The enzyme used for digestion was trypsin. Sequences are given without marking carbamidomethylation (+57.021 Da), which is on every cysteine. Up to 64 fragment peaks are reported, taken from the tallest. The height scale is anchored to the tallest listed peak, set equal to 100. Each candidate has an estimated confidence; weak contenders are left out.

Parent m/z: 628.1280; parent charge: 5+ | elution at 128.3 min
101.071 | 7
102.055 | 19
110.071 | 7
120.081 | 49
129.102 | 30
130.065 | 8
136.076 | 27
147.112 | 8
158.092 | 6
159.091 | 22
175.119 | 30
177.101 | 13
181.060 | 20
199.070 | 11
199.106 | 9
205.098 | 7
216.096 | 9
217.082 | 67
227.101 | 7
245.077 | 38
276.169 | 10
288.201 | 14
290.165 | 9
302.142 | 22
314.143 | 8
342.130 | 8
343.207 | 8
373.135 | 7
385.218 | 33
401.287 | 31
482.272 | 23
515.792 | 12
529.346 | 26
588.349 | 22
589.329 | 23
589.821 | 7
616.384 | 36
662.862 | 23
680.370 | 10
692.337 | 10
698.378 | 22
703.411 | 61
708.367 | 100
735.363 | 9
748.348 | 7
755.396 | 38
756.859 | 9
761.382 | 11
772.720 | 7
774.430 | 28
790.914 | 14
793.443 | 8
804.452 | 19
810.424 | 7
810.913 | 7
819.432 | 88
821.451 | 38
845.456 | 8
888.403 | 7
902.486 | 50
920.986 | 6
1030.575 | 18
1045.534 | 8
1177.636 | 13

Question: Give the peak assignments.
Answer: 708.367 [b6], 703.411 [y6], 120.081 [b2-NH3++], 821.451 [b7], 616.384 [y5], 385.218 [b3], 401.287 [y3], 175.119 [y1], 136.076 [Imm-Y], 529.346 [y4], 482.272 [b4], 159.091 [Imm-W], 102.055 [Imm-E], 804.452 [y7], 288.201 [y2], 680.370 [a6], 735.363 [b18+++], 290.165 [b5++], 216.096 [SQ internal], 199.106 [EP-CO internal], 1045.534 [b17++], 343.207 [y6-H2O++], 342.130 [PED internal], 227.101 [EP internal], 772.720 [y19+++], 101.071 [Imm-Q], 110.071 [Imm-H], 810.424 [y20+++], 158.092 [y1-NH3]

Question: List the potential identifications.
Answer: RVEPPELPEDLKHWISYNETSSQLLR
Posterior probability: 0.99
Looks chimeric with: DEGANAFFKGAWSNVLR (3+), giving 245.077 [b2], 373.135 [b4], 588.349 [y5], 774.430 [y6], 902.486 [y8], 1030.575 [y9]